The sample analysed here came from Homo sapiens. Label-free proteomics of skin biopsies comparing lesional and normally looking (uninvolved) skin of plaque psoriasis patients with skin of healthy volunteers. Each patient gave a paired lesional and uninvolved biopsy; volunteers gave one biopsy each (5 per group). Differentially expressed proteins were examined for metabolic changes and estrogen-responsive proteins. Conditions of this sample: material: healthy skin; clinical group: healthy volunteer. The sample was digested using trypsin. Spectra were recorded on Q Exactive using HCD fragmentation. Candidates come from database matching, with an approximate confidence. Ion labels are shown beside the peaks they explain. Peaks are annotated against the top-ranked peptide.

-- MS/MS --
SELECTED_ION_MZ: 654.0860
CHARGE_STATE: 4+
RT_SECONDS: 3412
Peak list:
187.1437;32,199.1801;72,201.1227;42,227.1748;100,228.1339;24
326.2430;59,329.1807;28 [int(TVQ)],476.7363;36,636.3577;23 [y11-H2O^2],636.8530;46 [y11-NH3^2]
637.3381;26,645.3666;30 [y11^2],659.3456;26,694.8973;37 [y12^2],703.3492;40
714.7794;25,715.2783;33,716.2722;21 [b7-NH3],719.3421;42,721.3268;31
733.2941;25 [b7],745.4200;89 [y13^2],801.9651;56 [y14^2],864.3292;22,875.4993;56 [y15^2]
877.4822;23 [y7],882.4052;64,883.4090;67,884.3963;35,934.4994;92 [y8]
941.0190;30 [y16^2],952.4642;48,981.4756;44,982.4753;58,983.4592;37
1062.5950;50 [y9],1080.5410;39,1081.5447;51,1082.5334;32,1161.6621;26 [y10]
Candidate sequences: {"SSSNEEVMFLTVQVKGPTQEFKK": "very likely, 90%"}
Molecular formula: C115H185N29O38S
Calculated mass: 2612.3156 Da
Mass error: -0.3 ppm
Bond coverage: 10 of 22
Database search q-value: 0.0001
Organism: Homo sapiens
Neutral mass: 2612.315 Da
Order taken from the database: S1-V7, P17-K23